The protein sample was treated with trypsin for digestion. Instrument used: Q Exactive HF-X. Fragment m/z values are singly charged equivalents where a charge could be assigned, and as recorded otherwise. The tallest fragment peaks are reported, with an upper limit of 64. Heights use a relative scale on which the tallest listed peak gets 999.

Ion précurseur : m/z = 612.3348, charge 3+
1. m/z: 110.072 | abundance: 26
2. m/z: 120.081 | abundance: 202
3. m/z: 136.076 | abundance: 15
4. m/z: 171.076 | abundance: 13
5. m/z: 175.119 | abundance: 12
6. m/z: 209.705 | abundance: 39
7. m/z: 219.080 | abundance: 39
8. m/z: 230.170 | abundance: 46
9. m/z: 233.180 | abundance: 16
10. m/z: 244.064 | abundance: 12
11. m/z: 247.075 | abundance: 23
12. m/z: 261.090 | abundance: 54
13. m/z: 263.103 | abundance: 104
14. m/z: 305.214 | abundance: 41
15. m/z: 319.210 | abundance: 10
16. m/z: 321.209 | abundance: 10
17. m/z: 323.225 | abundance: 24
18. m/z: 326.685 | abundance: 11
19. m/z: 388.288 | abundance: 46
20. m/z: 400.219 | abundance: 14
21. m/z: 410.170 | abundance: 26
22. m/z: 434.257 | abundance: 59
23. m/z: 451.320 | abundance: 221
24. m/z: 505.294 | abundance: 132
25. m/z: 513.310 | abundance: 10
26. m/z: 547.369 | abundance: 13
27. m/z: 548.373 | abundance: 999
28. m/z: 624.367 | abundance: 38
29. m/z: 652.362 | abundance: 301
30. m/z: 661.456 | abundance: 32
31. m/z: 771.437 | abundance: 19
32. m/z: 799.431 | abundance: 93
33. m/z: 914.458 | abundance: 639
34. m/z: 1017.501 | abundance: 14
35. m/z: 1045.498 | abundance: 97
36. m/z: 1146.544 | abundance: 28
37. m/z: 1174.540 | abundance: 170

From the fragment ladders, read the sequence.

The precursor is at m/z 612.3348, its charge is 3+, and its neutral mass is 1833.983 Da.

y ladder, read from the C-terminal end, beginning with water plus a proton (19.018):
y1 451.320: +432.302 = K(+304.21)
y2 548.373: +97.053 = P
y3 661.456: +113.083 = L/I
Subtracting the last y ion from MH+: 1173.53 = a stretch that the mass alone does not identify

b ladder, starting at 1.007 for a proton, read from the N-terminus:
b1 434.257: +433.250 = E with the terminal +304.21
b2 505.294: +71.037 = A
b3 652.362: +147.068 = F
b4 799.431: +147.069 = F
b5 914.458: +115.027 = D
b6 1045.498: +131.040 = M
b7 1174.540: +129.042 = E
Final b -> MH+ less water: 642.44 = a stretch that the mass alone does not identify

Peptide match (tmtpro)-EAFFDMELPK(tmtpro); calc. mass 1833.983 Da. Caveat: nothing in these steps tells L from I.

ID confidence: confident
Peak labels: Imm-F (120.08), int(DM-CO) (219.08), int(DM) (247.08), int(ME) (261.09), int(FD) (263.10), intact tag (305.21), int(FFD) (410.17), b1 (434.26), y1 (451.32), b2 (505.29), y2 (548.37), a3 (624.37), b3 (652.36), y3 (661.46), a4 (771.44), b4 (799.43), b5 (914.46), a6 (1017.50), b6 (1045.50), a7 (1146.54), b7 (1174.54)